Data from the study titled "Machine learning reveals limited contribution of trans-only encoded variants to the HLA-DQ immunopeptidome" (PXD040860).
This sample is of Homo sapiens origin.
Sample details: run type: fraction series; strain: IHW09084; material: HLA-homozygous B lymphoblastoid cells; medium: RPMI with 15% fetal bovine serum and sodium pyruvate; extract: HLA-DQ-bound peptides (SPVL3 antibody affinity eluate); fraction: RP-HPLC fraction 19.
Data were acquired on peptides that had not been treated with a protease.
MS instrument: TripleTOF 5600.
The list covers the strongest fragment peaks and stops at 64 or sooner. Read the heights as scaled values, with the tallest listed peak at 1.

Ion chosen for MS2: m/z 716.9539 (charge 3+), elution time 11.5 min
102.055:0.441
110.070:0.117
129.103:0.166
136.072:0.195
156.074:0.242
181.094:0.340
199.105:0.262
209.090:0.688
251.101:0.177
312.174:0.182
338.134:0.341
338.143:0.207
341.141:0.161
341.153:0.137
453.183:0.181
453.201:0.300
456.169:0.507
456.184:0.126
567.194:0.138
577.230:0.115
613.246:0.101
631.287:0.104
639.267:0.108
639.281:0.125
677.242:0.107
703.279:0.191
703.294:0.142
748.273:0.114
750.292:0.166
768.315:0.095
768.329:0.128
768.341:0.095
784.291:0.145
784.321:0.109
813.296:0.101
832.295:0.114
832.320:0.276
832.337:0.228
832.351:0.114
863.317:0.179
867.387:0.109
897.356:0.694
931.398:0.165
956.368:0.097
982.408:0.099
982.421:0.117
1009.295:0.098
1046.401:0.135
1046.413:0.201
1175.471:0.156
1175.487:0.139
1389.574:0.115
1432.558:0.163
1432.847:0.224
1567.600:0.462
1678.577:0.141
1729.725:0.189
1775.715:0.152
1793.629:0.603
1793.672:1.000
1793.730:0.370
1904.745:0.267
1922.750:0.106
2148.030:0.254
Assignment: EPEPENDYEDVEEM[+15.9949]DRH (99%)
Chemical formula: C87H125N23O39S
Calculated mass: 2147.8226 Da
Share of listed intensity explained: 57%
Bonds covered: 11 of 16
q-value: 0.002
Organism: Homo sapiens
Measured neutral mass: 2147.840 Da
Residues whose order the peaks leave open: E1-P2, N6-Y8, E13-D15
Peak annotations: 102.055 is a1; 110.070 is imm(H); 136.072 is imm(Y); 156.074 is y1; 199.105 is a2; 209.090 is b2-H2O; 312.174 is y2; 338.134 is b3-H2O; 341.141 is PEN internal; 453.201 is b4; 456.169 is PEND internal; 639.281 is y5-CH4SO; 703.279 is y5; 748.273 is PENDYE internal; 784.291 is y12++; 832.320 is y6; 867.387 is y7-CH4SO; 897.356 is y14++; 931.398 is y7; 956.368 is b8-H2O; 982.421 is y8-CH4SO; 1046.413 is y8; 1175.471 is y9; 1567.600 is y12; 1775.715 is y14-H2O; 1793.672 is y14; 1904.745 is y15-H2O; 1922.750 is y15